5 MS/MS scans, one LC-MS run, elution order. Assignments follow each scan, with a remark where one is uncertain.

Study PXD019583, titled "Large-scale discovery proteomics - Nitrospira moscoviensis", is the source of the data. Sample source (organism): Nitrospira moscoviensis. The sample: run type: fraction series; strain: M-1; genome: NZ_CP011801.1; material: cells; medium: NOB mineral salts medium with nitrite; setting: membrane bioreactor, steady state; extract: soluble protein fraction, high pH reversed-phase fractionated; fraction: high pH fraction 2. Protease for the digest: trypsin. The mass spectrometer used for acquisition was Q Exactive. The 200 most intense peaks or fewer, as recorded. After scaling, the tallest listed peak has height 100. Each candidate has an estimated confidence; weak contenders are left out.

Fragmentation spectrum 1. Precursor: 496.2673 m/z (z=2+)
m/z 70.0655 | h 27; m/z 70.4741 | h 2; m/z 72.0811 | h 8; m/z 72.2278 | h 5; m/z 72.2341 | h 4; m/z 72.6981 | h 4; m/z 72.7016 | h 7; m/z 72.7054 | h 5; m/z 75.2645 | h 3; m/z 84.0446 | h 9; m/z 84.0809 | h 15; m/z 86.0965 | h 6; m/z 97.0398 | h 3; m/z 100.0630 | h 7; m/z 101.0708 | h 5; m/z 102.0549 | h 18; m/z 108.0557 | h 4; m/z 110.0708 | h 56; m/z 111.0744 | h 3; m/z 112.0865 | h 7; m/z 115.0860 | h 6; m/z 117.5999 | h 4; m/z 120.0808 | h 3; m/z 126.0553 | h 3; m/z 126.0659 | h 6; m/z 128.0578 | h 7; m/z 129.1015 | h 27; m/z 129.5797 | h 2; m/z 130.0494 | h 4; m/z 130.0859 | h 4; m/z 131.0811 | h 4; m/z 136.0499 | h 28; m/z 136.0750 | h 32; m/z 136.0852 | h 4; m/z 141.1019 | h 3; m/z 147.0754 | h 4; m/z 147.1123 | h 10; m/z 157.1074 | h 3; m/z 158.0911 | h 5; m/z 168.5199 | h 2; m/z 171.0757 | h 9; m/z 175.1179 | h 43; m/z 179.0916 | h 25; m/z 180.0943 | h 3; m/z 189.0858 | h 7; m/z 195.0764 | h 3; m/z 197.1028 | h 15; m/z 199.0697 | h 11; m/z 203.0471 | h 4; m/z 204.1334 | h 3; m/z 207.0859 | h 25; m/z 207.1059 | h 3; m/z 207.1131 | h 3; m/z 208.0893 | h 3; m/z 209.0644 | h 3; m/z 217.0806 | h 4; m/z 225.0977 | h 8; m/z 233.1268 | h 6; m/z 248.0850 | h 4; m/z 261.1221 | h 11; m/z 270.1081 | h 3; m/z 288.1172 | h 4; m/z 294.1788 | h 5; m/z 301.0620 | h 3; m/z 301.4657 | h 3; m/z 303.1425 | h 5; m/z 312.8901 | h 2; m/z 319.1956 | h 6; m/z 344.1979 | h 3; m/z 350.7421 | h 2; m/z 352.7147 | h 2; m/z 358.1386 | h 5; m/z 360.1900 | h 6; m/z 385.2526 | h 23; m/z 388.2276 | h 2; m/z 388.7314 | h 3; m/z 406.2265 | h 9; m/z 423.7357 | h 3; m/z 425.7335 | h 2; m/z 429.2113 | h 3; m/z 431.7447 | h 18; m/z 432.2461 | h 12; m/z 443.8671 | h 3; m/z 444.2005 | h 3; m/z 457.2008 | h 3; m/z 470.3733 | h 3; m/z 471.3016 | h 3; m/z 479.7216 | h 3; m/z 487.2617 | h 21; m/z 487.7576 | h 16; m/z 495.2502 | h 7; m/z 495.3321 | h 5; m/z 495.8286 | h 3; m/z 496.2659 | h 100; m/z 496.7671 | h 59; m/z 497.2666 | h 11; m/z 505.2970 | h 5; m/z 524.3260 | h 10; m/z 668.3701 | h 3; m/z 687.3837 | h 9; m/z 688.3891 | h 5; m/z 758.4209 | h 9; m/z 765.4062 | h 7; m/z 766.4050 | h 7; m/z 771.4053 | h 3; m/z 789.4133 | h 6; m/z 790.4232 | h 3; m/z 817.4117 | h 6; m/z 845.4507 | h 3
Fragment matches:
70.0655	P immonium
84.0446	E-H2O immonium
86.0965	L/I immonium
102.0549	a1+
112.0865	R-NH3 immonium
136.0750	Y immonium
157.1074	y1-H2O+
158.0911	y1-NH3+
175.1179	y1+
189.0858	a2+
199.0697	b2-H2O+
217.0806	b2+
270.1081	b3-H2O+
288.1172	b3+
344.1979	y5-NH3++
352.7147	y5++
385.2526	y3+
388.2276	y6++
431.7447	y7++
432.2461	y7++ 13C
487.2617	prec-H2O++
496.2659	prec++
496.7671	prec++ 13C
497.2666	prec++ 13C2
524.3260	y4-NH3+
687.3837	y5-NH3+
688.3891	y5-NH3+ 13C
758.4209	y6-NH3+
817.4117	b7+
845.4507	y7-NH3+
Best candidate: ESAYRPIR
Probability: 0.65

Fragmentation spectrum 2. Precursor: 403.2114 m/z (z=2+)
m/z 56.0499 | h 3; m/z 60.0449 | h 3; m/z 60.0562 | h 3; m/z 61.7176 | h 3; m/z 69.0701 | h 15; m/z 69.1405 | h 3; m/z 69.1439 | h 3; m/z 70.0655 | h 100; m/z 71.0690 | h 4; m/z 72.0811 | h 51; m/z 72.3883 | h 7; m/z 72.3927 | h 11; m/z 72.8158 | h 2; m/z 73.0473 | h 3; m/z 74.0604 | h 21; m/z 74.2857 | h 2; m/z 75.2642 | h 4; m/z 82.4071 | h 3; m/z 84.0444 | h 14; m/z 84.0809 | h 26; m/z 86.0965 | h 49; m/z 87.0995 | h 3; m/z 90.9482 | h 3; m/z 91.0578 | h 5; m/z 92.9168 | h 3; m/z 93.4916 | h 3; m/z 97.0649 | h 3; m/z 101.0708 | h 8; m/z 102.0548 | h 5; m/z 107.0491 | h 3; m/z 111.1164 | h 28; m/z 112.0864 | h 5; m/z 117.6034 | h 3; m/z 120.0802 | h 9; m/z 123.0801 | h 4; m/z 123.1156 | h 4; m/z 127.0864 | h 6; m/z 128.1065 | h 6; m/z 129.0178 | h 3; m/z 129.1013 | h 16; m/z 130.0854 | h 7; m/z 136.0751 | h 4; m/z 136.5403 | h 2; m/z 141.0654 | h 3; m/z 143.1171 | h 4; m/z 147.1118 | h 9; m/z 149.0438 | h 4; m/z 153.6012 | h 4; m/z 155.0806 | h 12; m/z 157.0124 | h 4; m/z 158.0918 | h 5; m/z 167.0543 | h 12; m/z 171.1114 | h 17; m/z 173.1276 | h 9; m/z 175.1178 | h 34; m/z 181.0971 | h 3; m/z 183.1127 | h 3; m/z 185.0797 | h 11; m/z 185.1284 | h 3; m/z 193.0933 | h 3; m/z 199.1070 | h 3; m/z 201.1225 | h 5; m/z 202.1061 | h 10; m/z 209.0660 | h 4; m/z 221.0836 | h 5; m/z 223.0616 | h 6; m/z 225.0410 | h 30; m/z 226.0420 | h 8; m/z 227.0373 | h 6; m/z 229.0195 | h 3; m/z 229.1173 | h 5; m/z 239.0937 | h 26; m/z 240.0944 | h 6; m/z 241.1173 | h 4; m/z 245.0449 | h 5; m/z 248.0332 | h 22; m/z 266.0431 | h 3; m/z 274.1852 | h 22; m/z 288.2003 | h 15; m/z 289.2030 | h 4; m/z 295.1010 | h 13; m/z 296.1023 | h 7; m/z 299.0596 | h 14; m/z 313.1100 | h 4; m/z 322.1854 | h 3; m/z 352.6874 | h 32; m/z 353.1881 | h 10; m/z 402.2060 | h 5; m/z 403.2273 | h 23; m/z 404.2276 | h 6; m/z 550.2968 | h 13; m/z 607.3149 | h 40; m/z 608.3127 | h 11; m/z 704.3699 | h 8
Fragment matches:
70.0655	P immonium
71.0690	P immonium 13C
72.0811	V immonium
74.0604	a1+
84.0444	E-H2O immonium
102.0548	E immonium
112.0864	R-NH3 immonium
120.0802	F immonium
127.0864	internal PG-CO
155.0806	internal PG
158.0918	y1-NH3+
171.1114	a2+
175.1178	y1+
181.0971	b2-H2O+
199.1070	b2+
201.1225	internal EV-CO
229.1173	internal EV
274.1852	y2+
352.6874	y6++
353.1881	y6++ 13C
550.2968	y4+
607.3149	y5+
608.3127	y5+ 13C
704.3699	y6+
Best candidate: TPGFEVR
Probability: 0.75

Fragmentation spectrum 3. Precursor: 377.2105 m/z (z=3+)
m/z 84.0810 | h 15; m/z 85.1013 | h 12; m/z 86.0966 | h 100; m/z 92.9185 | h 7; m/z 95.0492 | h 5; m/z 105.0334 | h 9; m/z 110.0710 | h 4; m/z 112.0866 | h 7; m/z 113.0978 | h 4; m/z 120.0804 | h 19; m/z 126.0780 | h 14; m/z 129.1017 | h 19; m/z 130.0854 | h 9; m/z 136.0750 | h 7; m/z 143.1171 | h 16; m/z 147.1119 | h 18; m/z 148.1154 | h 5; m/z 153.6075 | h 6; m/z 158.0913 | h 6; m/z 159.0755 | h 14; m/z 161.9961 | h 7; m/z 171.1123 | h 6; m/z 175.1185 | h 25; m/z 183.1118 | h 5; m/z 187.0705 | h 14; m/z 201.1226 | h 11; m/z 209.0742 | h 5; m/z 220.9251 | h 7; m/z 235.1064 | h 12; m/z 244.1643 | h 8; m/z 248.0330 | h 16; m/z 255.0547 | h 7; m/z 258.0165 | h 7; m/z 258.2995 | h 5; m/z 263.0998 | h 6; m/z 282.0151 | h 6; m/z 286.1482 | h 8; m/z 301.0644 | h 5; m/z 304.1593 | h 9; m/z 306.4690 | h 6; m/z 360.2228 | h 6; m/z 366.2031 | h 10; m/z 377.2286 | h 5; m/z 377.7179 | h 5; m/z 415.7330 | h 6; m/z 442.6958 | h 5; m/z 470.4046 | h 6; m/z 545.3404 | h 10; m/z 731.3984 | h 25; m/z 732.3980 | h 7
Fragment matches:
84.0810	K-NH3 immonium
86.0966	L/I immonium
112.0866	R-NH3 immonium
158.0913	y1-NH3+
175.1185	y1+
201.1226	a2+
286.1482	y2-H2O+
304.1593	y2+
366.2031	y6++
415.7330	y7++
545.3404	y4+
731.3984	y6+
732.3980	y6+ 13C
Best candidate: LDAVGELKER
Probability: 0.80

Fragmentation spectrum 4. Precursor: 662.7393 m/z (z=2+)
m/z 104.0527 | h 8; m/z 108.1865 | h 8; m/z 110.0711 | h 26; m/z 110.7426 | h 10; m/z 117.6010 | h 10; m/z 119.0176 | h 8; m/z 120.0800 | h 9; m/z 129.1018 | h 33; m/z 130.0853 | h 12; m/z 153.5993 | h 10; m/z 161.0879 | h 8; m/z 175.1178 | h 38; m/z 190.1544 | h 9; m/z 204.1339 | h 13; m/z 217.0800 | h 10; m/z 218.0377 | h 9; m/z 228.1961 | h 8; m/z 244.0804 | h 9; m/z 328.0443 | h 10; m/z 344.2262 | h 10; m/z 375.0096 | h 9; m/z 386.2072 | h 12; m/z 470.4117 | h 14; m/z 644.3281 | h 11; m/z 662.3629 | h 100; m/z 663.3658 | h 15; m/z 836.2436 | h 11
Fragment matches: no assignments
Best candidate: no reliable match

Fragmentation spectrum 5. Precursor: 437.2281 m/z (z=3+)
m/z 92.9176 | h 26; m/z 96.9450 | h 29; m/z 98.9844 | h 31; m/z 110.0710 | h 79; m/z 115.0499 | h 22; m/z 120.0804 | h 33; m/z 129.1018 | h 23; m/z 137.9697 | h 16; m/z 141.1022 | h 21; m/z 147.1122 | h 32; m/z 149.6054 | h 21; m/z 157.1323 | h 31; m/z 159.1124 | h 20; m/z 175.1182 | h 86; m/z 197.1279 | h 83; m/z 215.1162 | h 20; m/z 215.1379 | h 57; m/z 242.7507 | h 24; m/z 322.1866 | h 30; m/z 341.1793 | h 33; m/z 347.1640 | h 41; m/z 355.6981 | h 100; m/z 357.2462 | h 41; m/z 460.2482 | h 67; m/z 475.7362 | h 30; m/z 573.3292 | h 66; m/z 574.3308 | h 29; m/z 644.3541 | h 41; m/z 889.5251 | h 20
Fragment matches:
110.0710	H immonium
175.1182	y1+
215.1379	a2+
347.1640	y3+
355.6981	y6++
460.2482	y4+
475.7362	y8-H2O++
573.3292	y5+
574.3308	y5+ 13C
Best candidate: ELVEEHLLGDR
Probability: 0.95
Precursor mass error: -3.7 ppm; Cleavages seen: 5 of 10; Source protein: Sirohydrochlorin cobaltochelatase (cbiX, A0A0K2GAX3); Position in protein: 372-382